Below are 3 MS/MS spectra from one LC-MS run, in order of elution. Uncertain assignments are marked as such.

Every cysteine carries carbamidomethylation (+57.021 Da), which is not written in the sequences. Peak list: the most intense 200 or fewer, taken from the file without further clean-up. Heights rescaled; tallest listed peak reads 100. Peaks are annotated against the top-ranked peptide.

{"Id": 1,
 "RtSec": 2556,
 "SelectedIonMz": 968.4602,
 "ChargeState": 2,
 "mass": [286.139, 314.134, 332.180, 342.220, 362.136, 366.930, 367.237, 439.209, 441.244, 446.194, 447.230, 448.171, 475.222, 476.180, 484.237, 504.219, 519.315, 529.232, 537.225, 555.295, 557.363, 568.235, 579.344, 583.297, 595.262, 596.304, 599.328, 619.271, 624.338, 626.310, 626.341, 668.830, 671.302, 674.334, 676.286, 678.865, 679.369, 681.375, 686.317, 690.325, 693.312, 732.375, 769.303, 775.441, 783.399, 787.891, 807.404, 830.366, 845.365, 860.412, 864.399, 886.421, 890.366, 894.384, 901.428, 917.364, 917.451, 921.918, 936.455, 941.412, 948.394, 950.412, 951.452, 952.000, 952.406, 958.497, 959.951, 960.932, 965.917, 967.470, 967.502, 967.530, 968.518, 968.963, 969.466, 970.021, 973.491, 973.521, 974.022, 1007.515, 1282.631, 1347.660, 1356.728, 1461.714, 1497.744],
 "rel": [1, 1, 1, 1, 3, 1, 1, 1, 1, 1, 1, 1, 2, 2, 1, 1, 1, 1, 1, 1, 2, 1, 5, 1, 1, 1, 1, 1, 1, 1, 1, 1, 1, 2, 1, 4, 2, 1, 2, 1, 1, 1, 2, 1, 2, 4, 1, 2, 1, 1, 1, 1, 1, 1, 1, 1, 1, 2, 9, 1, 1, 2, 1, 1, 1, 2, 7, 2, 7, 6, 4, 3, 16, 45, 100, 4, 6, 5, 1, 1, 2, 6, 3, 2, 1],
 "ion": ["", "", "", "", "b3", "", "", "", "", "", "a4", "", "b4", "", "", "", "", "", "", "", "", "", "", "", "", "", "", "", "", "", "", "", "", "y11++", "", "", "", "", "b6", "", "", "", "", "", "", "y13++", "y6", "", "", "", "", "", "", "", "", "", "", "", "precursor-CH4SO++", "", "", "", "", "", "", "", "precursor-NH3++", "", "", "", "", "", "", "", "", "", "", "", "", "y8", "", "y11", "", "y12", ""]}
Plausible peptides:
1. TMEINPENSIM(ox)DELRK 90%
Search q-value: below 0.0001

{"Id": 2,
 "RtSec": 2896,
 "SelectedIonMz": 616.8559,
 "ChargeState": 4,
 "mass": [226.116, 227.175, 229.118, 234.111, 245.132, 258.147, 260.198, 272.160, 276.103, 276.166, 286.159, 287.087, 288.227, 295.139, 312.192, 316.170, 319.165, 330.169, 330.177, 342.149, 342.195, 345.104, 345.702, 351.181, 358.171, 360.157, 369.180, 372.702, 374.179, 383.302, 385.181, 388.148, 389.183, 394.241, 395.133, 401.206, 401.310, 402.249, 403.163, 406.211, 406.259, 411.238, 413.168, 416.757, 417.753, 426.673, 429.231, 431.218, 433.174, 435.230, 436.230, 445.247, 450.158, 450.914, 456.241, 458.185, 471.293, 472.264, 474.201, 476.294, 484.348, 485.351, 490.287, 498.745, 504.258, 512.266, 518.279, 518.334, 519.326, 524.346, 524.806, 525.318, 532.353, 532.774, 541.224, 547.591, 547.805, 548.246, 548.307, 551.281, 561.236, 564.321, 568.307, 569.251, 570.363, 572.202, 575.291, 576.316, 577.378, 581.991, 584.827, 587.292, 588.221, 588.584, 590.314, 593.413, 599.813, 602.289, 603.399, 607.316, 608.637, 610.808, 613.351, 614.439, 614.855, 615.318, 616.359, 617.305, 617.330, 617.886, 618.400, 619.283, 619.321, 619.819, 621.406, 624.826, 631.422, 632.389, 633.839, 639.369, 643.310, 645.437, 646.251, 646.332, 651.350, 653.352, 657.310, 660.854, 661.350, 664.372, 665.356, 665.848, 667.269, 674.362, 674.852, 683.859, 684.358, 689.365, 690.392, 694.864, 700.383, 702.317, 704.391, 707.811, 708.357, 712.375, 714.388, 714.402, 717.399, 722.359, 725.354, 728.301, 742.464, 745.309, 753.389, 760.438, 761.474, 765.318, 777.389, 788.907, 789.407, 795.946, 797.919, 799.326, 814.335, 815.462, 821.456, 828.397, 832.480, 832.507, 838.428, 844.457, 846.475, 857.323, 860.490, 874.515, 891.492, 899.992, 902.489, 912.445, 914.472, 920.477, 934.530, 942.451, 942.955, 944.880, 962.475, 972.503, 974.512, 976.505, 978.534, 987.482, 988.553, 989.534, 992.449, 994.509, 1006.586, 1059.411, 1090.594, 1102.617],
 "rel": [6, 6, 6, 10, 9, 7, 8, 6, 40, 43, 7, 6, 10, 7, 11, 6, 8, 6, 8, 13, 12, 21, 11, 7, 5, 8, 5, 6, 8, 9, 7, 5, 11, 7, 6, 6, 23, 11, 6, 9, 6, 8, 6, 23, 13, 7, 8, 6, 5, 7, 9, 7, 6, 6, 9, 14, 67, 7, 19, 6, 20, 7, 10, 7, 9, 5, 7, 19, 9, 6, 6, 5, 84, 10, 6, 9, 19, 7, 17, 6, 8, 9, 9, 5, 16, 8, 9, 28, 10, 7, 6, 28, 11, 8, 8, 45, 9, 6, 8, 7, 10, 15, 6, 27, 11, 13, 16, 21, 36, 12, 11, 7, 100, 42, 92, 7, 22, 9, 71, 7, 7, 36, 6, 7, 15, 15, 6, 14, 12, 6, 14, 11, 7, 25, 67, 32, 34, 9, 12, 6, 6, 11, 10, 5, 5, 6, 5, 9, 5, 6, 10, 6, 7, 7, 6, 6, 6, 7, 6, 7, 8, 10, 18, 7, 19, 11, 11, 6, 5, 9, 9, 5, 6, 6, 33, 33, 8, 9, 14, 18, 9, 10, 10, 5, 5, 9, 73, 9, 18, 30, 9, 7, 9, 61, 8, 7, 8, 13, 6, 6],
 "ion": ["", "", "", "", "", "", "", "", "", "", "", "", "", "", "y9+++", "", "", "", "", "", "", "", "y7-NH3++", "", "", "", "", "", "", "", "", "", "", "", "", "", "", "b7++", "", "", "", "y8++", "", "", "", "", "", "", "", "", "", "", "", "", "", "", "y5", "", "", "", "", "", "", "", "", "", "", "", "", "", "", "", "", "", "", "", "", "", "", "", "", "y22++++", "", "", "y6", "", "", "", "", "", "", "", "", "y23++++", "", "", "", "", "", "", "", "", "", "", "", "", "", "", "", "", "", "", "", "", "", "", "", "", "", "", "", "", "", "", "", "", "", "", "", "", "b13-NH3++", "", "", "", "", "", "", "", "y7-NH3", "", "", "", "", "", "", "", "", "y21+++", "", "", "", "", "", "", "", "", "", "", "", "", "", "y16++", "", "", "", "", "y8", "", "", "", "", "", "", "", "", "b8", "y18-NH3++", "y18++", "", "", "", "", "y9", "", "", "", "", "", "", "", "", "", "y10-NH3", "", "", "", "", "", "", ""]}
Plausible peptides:
1. IPLTIQHALNSTGIALNHVPAGVK 90%
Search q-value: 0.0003

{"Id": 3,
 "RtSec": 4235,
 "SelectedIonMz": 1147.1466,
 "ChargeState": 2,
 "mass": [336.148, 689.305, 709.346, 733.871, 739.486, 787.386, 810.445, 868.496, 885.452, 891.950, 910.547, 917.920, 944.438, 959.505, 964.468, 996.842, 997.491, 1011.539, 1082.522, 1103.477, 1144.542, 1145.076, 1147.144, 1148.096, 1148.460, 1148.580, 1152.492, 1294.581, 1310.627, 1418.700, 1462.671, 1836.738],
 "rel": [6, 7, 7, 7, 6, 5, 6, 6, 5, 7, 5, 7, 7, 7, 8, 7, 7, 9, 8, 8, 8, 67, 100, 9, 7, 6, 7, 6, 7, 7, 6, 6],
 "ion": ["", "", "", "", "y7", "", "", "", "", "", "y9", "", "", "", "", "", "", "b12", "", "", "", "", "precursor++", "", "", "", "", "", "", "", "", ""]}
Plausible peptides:
1. VGAAADLGGSVLTGTLGNPLGIIAR 60%
2. other 40%

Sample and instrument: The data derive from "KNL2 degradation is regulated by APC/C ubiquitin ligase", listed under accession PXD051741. Derived from Arabidopsis thaliana. Recorded for this sample: extract: IgG bead affinity purification, in-gel tryptic digest. Enzyme: trypsin. The measurements were made on maXis.